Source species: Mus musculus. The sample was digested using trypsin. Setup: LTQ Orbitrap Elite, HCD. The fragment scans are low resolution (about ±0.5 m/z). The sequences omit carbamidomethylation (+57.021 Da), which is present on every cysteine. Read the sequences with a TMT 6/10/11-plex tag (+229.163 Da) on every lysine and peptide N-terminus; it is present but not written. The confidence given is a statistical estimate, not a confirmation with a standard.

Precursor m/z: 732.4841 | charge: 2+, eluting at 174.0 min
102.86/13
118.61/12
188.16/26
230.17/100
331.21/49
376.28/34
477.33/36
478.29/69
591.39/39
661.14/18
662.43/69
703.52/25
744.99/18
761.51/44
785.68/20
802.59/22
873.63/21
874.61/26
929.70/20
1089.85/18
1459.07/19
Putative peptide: TFIAVLLTK
Probability: 99%
Modifications: only the fixed ones | Elemental formula: C65[13C]8H124N12[15N]2O16 | Calculated mass: 1462.9529 Da | Cleavages seen: 8 of 8 | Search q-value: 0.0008 | Species: Mus musculus | Neutral mass: 1462.954 Da | Order not fixed by the main ion series: none
Peak identities: b1 (331.21), y1 (376.28), y2 (477.33), b2 (478.29), b3 (591.39), b4 (662.43), y4 (703.52), b5 (761.51), y5-NH3 (785.68), y5 (802.59), y6 (873.63), b6 (874.61)